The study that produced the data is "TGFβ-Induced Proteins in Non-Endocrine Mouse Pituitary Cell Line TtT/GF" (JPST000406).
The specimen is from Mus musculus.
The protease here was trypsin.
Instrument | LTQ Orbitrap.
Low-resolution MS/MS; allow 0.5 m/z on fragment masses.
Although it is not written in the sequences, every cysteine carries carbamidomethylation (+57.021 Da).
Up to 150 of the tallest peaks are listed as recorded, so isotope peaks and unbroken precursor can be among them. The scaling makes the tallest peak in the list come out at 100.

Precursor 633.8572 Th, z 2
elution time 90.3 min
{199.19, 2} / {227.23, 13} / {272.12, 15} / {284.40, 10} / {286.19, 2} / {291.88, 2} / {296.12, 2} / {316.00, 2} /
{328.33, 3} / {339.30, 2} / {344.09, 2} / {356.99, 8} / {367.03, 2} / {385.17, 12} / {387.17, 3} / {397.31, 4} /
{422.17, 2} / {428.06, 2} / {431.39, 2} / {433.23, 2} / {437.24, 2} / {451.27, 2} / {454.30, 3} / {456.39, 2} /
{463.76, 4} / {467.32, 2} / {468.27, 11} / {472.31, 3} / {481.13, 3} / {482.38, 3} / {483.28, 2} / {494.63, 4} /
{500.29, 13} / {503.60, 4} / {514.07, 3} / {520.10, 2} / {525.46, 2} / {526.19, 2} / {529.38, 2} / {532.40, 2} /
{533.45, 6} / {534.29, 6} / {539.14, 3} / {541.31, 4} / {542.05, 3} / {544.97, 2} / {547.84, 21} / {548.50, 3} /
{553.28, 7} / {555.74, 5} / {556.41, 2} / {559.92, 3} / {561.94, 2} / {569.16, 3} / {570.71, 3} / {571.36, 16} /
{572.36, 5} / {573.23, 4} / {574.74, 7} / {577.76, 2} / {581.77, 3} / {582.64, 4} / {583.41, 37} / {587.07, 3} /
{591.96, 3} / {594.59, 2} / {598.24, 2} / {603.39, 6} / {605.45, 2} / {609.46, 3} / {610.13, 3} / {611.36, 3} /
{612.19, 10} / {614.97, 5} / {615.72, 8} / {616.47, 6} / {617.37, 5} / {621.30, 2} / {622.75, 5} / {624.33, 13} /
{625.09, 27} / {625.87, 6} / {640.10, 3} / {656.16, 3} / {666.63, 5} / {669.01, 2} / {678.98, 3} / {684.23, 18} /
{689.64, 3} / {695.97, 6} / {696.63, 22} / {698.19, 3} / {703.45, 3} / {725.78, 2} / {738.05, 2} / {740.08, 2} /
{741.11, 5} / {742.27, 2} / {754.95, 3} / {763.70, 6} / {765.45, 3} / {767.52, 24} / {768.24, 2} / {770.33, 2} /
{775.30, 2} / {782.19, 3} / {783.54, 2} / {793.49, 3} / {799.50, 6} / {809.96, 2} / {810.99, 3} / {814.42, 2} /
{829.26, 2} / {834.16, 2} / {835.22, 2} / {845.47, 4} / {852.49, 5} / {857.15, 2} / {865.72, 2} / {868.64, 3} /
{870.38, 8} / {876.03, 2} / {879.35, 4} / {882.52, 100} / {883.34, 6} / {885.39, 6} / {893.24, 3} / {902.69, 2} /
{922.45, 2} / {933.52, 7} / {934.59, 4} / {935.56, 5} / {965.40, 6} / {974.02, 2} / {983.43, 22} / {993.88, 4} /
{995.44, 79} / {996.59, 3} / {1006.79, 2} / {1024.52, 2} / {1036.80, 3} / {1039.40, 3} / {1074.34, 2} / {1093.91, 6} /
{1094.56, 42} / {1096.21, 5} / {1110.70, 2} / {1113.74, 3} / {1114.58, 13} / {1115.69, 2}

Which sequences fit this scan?
TAVLDAIDALMK[Label:13C(6)]
Assignment confidence: 99%

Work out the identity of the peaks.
{"284.40": "y2", "397.31": "y3", "468.27": "y4", "583.41": "y5", "696.63": "y6", "767.52": "y7", "882.52": "y8", "995.44": "y9", "1094.56": "y10", "547.84": "y10++", "272.12": "b3", "385.17": "b4", "500.29": "b5", "571.36": "b6", "684.23": "b7", "799.50": "b8", "870.38": "b9", "983.43": "b10", "1114.58": "b11", "553.28": "b6-H2O", "852.49": "b9-H2O", "472.31": "a5", "625.09": "precursor-H2O++", "572.36": "b6 iso1", "883.34": "y8 iso1", "996.59": "y9 iso1", "1115.69": "b11 iso1"}

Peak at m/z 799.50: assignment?
The identity of the m/z 799.50 peak is b8: the first 8 residues (TAVLDAID), charge 1+.

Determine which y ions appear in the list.
y2, y3, y4, y5, y6, y7, y8, y9 and y10.